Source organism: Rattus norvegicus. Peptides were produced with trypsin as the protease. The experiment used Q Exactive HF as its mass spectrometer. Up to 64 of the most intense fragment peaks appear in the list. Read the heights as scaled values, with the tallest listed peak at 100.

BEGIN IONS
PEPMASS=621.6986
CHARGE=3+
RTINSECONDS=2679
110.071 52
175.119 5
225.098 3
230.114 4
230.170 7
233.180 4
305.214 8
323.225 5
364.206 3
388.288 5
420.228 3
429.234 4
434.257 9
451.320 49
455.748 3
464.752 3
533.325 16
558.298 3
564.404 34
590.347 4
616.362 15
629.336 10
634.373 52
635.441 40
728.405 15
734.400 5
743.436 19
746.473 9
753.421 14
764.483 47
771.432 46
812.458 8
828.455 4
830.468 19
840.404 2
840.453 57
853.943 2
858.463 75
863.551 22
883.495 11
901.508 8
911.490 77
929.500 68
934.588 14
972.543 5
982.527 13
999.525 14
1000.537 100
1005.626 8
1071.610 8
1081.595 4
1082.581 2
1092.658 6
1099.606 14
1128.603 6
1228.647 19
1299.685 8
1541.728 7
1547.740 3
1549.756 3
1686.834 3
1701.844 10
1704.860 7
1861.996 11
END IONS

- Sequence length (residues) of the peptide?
  12 residues.

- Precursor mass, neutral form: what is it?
  Take the m/z, subtract 1.00728, multiply what remains by 3, and you get 1862.074 Da.

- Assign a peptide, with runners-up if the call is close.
  (+304.21)-EVTHSAAVEALK(+304.21) (very strong)

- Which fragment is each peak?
  451.320 y1, 564.404 y2, 635.441 y3, 764.483 y4, 863.551 y5, 934.588 y6, 1005.626 y7, 1092.658 y8, 434.257 b1, 533.325 b2, 634.373 b3, 771.432 b4, 858.463 b5, 929.500 b6, 1000.537 b7, 1099.606 b8, 1228.647 b9, 1299.685 b10, 746.473 y4-H2O, 616.362 b3-H2O, 753.421 b4-H2O, 840.453 b5-H2O, 911.490 b6-H2O, 982.527 b7-H2O, 1081.595 b8-H2O, 743.436 a4, 830.468 a5, 901.508 a6, 972.543 a7, 1071.610 a8, 225.098 internal HS, 230.114 internal SAA, 110.071 H immonium, 305.214 intact tag

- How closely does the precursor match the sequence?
  We calculate m/z 621.6992, so the error is -1.0 ppm.

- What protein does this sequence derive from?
  Disks large homolog 4 (Dlg4, P31016), residues 127 to 138.